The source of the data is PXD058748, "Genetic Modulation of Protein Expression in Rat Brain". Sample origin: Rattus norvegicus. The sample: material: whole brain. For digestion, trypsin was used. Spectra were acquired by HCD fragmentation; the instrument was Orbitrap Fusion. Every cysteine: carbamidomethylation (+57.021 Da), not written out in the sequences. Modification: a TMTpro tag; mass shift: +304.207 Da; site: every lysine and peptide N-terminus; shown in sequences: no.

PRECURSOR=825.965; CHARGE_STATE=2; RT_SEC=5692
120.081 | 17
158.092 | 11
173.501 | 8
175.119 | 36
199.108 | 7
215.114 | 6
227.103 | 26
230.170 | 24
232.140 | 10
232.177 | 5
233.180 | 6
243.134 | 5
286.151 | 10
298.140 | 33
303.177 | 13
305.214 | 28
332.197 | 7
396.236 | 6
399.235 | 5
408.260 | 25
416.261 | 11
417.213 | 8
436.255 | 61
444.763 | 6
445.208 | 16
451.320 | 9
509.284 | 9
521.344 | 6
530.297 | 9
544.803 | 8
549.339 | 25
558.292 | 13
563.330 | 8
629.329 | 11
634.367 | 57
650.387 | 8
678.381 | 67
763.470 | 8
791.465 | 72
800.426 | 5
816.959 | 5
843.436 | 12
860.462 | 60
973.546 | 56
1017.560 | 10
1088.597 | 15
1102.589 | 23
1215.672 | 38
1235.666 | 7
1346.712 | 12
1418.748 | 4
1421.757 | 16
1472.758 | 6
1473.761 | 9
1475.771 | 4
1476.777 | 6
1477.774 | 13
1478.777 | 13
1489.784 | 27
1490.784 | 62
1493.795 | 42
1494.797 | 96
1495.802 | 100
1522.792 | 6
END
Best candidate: MLELPEAFLAGR (99%)
Monoisotopic mass: 1649.9136 Da
Explained intensity: 62%
Bonds covered: 10 of 11
Labelled peaks: imm(F) at 120.08; y1-NH3 at 158.09; y1 at 175.12; internal PE-CO at 199.11; y2-NH3 at 215.11; internal PE at 227.10; y2 at 232.14; internal LE at 243.13; y3-NH3 at 286.15; internal PEA at 298.14; y3 at 303.18; cleaved tag at 305.21; internal AFL at 332.20; y4-NH3 at 399.24; a1 at 408.26; y4 at 416.26; b1 at 436.26; internal PEAF at 445.21; a2 at 521.34; b2 at 549.34; internal PEAFL at 558.29; y5 at 563.33; internal PEAFLA at 629.33; y6 at 634.37; a3 at 650.39; b3 at 678.38; a4 at 763.47; b4 at 791.47; p-H2O^2 at 816.96; y8-NH3 at 843.44; y8 at 860.46; y9 at 973.55; b6 at 1017.56; b7 at 1088.60; y10 at 1102.59; y11 at 1215.67; b8 at 1235.67